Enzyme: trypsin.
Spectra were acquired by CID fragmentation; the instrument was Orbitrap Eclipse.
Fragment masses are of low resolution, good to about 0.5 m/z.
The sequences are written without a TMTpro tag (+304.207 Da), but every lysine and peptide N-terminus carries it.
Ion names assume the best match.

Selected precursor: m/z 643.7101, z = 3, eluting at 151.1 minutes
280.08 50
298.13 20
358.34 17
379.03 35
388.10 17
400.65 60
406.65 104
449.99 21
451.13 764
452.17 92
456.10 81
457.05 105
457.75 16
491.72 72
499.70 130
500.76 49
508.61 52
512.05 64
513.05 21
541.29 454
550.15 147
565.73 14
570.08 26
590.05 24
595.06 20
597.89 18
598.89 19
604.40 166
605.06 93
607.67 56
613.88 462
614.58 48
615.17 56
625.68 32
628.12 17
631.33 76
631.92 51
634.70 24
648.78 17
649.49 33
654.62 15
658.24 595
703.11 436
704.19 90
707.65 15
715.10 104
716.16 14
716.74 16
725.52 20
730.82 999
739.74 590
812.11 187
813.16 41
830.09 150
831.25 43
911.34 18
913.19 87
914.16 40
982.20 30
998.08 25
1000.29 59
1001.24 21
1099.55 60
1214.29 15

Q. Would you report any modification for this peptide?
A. No, nothing to report.

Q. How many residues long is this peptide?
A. Length: 12 residues.

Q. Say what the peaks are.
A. 451.13 is y1 +K, 715.10 is y3 +TY, 830.09 is y4 +D, 508.61 is y6^2 +SV, 703.11 is b4, 913.19 is b6 +PI, 457.05 is b6^2, 1000.29 is b7 +S, 1099.55 is b8 +V, 550.15 is b8^2, 607.67 is b9^2 +D, 658.24 is b10^2 +T, 739.74 is b11^2 +Y, 812.11 is y4-H2O, 499.70 is y6-H2O^2, 491.72 is b7-H2O^2, 541.29 is b8-H2O^2, 730.82 is b11-H2O^2, 605.06 is y8-NH3^2 or y8-H2O^2, 452.17 is y1+i, 704.19 is b4+i, 716.16 is y3+i, 831.25 is y4+i, 914.16 is b6+i, 1001.24 is b7+i

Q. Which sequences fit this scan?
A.
#1 ELGVPISVDTYK [firm]

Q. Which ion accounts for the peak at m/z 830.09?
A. The ion at m/z 830.09 is y4, corresponding to the last 4 residues (DTYK), charge 1+.

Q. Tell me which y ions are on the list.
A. y1, y3, y4 and y6.

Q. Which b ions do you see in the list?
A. b4, b6, b7, b8, b9, b10 and b11.